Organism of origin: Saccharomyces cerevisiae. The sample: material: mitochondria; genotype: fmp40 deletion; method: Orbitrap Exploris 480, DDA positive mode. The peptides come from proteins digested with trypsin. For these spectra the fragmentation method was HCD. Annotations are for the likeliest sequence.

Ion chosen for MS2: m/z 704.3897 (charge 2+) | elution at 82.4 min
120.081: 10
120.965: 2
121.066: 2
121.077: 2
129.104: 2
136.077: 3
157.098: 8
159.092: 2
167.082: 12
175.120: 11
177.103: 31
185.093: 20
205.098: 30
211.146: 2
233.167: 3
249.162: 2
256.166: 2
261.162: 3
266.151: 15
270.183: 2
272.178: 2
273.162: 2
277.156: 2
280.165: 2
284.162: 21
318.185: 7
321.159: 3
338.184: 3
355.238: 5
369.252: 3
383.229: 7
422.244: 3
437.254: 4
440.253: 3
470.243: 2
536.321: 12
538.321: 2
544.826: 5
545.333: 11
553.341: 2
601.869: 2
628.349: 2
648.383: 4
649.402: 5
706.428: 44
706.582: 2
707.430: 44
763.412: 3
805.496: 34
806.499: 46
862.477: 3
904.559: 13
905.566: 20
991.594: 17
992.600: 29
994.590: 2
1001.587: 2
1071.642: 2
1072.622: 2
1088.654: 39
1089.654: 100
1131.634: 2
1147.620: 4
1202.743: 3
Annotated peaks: {"y1 +R": 175.12, "y5": 648.38, "y6 +D": 763.41, "y7 +V": 862.48, "y10 +GVE": 1147.62, "b2 +LF": 261.16, "b3 +G": 318.19, "a2": 233.17, "immonium F": 120.08}
Candidate: LFGVEVDFVNLR, good
Mods: none
Chemical formula: C66H102N16O18
Theoretical neutral mass: 1406.7558 Da
Mass error: +6.4 ppm
Explained intensity: 7%
Taxon: Saccharomyces cerevisiae
Precursor neutral mass: 1406.765 Da
Order not shown by the fragments: L1-F2, V4-E5, F8-L11
Further peaks fit a co-eluting peptide: GFLPSVVGIVVYR, 2+, precursor 703.42. Ions: b2 205.10, y2 338.18, y3 437.25, y4 536.32, y5 649.40, y6 706.43, y7 805.50, y9 991.59, y10 1088.65